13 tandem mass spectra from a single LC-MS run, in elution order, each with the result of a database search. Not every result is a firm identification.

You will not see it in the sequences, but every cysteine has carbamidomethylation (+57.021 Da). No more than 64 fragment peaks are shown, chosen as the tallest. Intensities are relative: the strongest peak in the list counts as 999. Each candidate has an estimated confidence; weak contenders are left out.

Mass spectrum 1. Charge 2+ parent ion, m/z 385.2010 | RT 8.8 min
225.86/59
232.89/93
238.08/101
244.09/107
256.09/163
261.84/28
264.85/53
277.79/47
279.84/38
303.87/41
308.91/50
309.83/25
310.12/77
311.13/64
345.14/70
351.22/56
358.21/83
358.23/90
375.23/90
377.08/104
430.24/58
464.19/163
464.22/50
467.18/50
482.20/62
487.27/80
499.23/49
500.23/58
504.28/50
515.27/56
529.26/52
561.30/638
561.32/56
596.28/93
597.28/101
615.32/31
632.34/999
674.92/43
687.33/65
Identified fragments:
345.14	int AGES
358.21	y3-NH3
375.23	y3
464.19	b5-H2O
482.20	b5
504.28	y4
561.30	y5
615.32	y6-NH3
632.34	y6
Candidate peptides:
  HAGESIR (99%)

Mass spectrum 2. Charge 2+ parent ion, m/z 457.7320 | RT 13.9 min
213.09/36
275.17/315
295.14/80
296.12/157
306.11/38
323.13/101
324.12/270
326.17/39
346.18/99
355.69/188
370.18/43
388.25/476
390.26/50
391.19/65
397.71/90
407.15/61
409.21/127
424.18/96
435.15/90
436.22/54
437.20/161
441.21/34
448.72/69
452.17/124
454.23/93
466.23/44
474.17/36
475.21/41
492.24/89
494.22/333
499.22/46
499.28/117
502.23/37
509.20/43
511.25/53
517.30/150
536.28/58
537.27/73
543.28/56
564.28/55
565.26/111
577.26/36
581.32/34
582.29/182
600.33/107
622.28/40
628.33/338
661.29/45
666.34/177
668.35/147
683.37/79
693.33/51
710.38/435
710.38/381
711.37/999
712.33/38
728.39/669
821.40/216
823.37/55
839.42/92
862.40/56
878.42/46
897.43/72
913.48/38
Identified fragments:
213.09	int T(-h2o)E
275.17	y3
326.17	int T(-h2o)EI
355.69	y7-H2O++
388.25	y4
448.72	precursor-H2O++
454.23	int QT(-h2o)EI
499.28	y5-H2O
509.20	b5-H2O
517.30	y5
600.33	y6
622.28	b6-H2O
710.38	y7-H2O
711.37	y7-NH3
728.39	y7
839.42	y8-H2O
Candidate peptides:
  GEQT(-h2o)EIGAK (85%)

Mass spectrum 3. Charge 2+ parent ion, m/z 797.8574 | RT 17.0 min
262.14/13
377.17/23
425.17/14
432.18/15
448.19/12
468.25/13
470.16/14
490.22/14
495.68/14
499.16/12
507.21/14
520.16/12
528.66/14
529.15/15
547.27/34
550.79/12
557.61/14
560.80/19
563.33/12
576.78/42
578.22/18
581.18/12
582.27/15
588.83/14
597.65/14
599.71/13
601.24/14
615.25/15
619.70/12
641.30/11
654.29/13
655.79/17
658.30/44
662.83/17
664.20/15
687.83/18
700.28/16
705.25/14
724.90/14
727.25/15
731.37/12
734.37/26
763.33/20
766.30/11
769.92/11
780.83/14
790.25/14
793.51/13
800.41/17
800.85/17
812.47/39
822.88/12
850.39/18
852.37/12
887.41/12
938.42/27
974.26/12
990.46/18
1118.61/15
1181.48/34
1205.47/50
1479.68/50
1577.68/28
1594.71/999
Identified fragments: -
Candidate peptides: unidentified

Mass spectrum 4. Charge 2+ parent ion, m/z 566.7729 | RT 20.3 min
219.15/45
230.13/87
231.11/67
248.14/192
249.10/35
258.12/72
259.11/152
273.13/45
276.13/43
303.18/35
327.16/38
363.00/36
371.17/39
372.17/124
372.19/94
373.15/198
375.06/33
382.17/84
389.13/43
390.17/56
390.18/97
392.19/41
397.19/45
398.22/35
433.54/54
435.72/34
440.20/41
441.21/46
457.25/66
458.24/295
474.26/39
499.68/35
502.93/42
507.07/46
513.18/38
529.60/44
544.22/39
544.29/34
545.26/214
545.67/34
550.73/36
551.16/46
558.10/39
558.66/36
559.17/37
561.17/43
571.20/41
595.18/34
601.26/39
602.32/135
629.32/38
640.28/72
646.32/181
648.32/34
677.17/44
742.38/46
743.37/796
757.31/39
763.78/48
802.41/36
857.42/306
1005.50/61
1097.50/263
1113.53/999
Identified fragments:
248.14	a2
258.12	b2-H2O
259.11	b2-NH3
273.13	y5++
276.13	b2
372.17	b3-H2O
372.19	y7++
373.15	b3-NH3
390.18	b3
441.21	y4-NH3
458.24	y4
545.26	y5
646.32	y6
743.37	y7
857.42	y8
Candidate peptides:
  QFNPTSPGQ(deam)R (75%)

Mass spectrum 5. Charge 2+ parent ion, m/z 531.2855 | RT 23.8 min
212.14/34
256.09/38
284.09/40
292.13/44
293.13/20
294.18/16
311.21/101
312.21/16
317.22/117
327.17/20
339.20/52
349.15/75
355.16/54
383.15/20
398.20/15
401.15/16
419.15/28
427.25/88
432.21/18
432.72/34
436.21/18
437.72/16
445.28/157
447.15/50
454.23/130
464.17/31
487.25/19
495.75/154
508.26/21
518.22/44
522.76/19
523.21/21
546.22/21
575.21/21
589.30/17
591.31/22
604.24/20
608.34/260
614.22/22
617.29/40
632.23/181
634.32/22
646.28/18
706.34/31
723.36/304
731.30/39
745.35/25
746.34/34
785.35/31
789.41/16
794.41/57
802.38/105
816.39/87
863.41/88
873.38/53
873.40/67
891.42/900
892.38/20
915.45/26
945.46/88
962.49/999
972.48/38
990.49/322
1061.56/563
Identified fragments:
256.09	int S(-h2o)AD
292.13	int YQ
311.21	a4
317.22	y3
339.20	b4
349.15	int YQG
355.16	int VS(-h2o)AD
432.21	y8++
436.21	b5-H2O
445.28	y4
454.23	b5
464.17	int DYQG
522.76	precursor-NH3++
589.30	a6
591.31	y5-NH3
608.34	y5
617.29	b6
706.34	y6-NH3
723.36	y6
745.35	b7
785.35	b8-NH3
794.41	y7
802.38	b8
863.41	y8
915.45	b9
945.46	y9-NH3
962.49	y9
1061.56	precursor
Candidate peptides:
  VVS(-h2o)ADYQGLK (90%)

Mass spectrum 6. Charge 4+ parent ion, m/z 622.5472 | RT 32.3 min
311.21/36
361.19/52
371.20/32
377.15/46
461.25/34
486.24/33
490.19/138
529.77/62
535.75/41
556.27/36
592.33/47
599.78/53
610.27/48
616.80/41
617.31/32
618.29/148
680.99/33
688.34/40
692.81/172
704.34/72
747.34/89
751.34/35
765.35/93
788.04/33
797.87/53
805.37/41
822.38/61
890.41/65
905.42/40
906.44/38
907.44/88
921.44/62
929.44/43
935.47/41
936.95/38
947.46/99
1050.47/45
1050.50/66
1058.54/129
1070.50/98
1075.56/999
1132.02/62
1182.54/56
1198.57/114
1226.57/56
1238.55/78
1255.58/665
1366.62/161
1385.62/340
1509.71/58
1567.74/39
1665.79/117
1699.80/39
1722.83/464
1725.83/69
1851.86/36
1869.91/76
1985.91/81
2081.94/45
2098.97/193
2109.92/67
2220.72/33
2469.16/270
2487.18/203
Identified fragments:
361.19	y5++
371.20	b3-H2O
377.15	int NDF
486.24	b4-NH3
490.19	int PYND
535.75	y8++
592.33	y4
599.78	y9++
616.80	b11++
618.29	b5
692.81	y11++
704.34	y5-NH3
747.34	b6-H2O
765.35	b6
822.38	b7
890.41	y7-NH3
907.44	y7
921.44	b8
1070.50	y8
1198.57	y9
1238.55	y10-NH3
1255.58	y10
1366.62	y11-H2O
1665.79	y14
1722.83	y15
1851.86	y16-H2O
1869.91	y16
2081.94	y18-NH3
2098.97	y18
2487.18	precursor
Candidate peptides:
  KPYNDFGVT(-h2o)VEGQYGEENFRR (85%)

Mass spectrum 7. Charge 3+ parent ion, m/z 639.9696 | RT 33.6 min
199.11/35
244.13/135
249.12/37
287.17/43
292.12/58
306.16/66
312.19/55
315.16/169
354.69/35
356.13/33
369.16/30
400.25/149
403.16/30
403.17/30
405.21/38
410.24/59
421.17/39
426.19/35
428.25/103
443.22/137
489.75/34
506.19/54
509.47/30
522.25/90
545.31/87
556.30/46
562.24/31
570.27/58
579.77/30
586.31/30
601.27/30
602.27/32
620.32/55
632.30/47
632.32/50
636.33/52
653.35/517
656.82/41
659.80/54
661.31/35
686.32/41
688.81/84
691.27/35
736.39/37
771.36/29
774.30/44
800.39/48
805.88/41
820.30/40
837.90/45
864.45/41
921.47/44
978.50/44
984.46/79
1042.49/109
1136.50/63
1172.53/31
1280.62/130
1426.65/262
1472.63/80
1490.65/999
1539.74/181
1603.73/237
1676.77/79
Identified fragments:
244.13	b3
287.17	a4
306.16	y2
315.16	b4
400.25	a5
410.24	b5-H2O
426.19	y3-NH3
428.25	b5
443.22	y3
556.30	y4
636.33	y5-NH3
653.35	y5
659.80	y11++
736.39	y6-CH4SO
800.39	y6
805.88	y15-CH4SO++
837.90	y15++
864.45	y7-CH4SO
921.47	y8-CH4SO
1042.49	y9
1426.65	y13-CH4SO
1472.63	y13-H2O
1490.65	y13
1539.74	y14-CH4SO
1603.73	y14
Candidate peptides:
  SGVAIN(deam)GFEGGQM(ox)PLHMR (95%)

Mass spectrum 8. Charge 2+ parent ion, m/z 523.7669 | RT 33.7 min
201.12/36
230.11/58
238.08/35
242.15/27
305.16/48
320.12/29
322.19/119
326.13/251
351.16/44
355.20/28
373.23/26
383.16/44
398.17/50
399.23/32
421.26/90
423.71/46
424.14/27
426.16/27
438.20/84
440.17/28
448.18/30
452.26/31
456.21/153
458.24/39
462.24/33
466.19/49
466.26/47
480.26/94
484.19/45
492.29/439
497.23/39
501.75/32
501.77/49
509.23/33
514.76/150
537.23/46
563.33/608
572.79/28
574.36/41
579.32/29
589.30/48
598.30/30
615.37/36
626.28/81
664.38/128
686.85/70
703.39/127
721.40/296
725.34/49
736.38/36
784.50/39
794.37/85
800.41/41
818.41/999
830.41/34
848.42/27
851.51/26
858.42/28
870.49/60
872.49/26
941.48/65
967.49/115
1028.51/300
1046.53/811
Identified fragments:
201.12	a2
230.11	int GTA
242.15	int AAV
305.16	y2-NH3
322.19	y2
326.13	b3
383.16	b4
421.26	y3
466.19	b5-H2O
466.26	y9++
492.29	y4
514.76	precursor-H2O++
537.23	b6-H2O
563.33	y5
626.28	b7
664.38	y6
703.39	y7-H2O
721.40	y7
725.34	b8
800.41	y8-H2O
818.41	y8
1046.53	precursor
Candidate peptides:
  DLD(-h2o)GTAAVFR (90%)

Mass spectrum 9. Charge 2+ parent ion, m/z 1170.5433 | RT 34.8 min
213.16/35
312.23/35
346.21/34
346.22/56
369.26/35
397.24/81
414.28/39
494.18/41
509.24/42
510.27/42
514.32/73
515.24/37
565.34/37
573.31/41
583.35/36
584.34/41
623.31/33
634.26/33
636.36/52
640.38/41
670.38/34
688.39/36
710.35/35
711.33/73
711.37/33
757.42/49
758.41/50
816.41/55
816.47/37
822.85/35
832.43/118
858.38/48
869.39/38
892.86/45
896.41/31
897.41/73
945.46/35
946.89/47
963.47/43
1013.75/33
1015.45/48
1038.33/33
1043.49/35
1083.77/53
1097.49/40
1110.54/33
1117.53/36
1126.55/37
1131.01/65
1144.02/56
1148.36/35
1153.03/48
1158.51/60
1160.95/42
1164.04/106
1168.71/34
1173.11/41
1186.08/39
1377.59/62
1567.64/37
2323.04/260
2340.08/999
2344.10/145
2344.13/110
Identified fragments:
213.16	b2
312.23	b3
346.21	y4
514.32	b5
583.35	b6-H2O
623.31	y6
670.38	b7-H2O
688.39	b7
710.35	y7
757.42	b8-H2O
832.43	b9
896.41	y9
945.46	b10-H2O
963.47	b10
1043.49	y10
1126.55	b11
1377.59	y13
Candidate peptides:
  IVVTTSSSGMYGNFGQ(deam)SNYGAAK (75%)
  IVVTTSSSGMYGNFGQSN(deam)YGAAK (15%)
Too few site-determining ions to place the modification firmly.

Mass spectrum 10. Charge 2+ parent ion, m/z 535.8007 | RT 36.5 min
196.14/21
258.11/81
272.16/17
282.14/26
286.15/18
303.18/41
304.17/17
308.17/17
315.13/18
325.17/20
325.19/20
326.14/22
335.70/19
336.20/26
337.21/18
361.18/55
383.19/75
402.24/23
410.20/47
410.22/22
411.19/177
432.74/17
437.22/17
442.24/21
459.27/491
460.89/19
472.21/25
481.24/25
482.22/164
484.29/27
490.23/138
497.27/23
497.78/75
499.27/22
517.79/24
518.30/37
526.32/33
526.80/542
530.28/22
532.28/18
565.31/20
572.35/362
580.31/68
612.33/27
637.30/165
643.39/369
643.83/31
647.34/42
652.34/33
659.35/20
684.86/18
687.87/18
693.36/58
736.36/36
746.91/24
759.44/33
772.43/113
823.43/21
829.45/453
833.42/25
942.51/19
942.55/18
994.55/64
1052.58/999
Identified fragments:
258.11	int GEA
282.14	b3-NH3
286.15	y3-NH3
303.18	y3
402.24	y4
410.20	b4-H2O
411.19	b4-NH3
442.24	y5-NH3
459.27	y5
481.24	b5-H2O
482.22	b5-NH3
526.80	precursor-H2O++
572.35	y6
612.33	b6
643.39	y7
772.43	y8
829.45	y9
942.55	y10
Candidate peptides:
  QLGEALGVGAR (99%)

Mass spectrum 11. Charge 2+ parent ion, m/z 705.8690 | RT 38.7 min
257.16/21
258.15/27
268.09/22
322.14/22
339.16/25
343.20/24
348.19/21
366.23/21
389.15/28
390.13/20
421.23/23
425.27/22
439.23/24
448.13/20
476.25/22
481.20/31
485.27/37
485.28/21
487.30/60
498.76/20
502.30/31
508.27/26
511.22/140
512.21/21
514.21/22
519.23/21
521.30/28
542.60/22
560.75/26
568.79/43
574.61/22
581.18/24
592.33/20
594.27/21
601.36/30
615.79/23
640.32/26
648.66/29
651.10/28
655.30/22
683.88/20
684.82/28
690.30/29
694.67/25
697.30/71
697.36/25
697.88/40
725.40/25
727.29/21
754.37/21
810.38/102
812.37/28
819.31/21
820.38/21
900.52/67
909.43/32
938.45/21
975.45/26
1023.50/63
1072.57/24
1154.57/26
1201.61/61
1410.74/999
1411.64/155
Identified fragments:
258.15	y2-NH3
322.14	b3-NH3
339.16	b3
485.27	y4-NH3
502.30	y4
511.22	b5
601.36	y5
697.30	b6
697.36	precursor-NH3++
810.38	b7
900.52	y7
909.43	b8
1023.50	b9
1072.57	y9
1410.74	precursor
Candidate peptides:
  QVE(-h2o)GDWLVNLQK (45%)

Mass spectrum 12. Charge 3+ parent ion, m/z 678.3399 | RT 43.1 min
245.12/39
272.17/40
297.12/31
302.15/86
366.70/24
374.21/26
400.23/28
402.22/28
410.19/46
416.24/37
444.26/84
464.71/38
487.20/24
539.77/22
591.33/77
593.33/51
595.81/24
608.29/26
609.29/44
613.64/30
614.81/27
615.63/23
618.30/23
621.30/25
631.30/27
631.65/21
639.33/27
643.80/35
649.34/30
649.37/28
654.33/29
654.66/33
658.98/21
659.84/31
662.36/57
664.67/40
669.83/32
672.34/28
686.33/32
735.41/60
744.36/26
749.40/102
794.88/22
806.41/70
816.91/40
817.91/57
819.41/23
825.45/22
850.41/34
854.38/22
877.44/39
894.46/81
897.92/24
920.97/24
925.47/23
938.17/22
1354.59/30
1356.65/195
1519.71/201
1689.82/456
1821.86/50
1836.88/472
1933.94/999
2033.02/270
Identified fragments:
272.17	y2
302.15	int PFG
444.26	y4
591.33	y5
662.36	y6
672.34	precursor-H2O+++
749.40	y7
806.41	y8
816.91	y15++
1356.65	y13
1519.71	y14
1689.82	y16
1836.88	y17
1933.94	y18
2033.02	precursor
Candidate peptides:
  VPFGLYAEQLSGSAFTAPR + a sodium ion in place of a proton (+21.982 Da) (site open) (90%)

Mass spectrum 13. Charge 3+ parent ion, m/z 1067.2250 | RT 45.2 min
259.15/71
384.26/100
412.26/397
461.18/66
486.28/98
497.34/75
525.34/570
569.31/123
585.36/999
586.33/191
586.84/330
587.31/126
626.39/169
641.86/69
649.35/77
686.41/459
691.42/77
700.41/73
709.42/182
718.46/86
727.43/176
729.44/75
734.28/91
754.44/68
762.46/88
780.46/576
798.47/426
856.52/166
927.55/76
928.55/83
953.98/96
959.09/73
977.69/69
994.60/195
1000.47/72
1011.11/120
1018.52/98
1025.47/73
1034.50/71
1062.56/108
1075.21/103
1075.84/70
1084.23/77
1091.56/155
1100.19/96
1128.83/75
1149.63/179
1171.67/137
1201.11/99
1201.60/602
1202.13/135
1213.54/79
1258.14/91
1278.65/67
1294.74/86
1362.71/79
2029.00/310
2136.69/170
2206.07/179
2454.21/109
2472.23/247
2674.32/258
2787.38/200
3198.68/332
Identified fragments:
384.26	a5
412.26	b5
525.34	b6
585.36	y5
586.33	y11++
626.39	b7
641.86	y12-NH3++
686.41	y6
709.42	b8-H2O
727.43	b8
780.46	b9-H2O
798.47	b9
856.52	y8
927.55	y9
928.55	y9 iso1
994.60	b11
1171.67	y11
1201.60	y23++
1278.65	y25-H2O++
1294.74	b14
2029.00	b21
2206.07	y21
Candidate peptides:
  AGALVITTAPVTAQGTDQ(deam)M(ox)GQPFAGLTPDIIK (35%)
  AGALVITTAPVTAQGTDQM(ox)GQ(deam)PFAGLTPDIIK (30%)
  AGALVITTAPVTAQGTDQM(ox)GQPFAGLTPDIIK with an M+1 precursor (15%)

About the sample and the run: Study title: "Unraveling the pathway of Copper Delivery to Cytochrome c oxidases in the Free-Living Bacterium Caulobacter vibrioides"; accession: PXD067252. The origin of the sample is Caulobacter vibrioides NA1000. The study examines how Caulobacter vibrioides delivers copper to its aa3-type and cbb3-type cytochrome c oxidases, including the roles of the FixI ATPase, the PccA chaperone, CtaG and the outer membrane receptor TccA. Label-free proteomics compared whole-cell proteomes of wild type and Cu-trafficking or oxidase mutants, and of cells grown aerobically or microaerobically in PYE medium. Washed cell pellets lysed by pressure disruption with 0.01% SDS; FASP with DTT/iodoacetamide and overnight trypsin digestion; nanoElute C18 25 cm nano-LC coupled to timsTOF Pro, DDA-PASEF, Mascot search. Recorded for this sample: strain: NA1000; material: whole cells. Proteins were cut into peptides with trypsin. The experiment used timsTOF Pro as its mass spectrometer.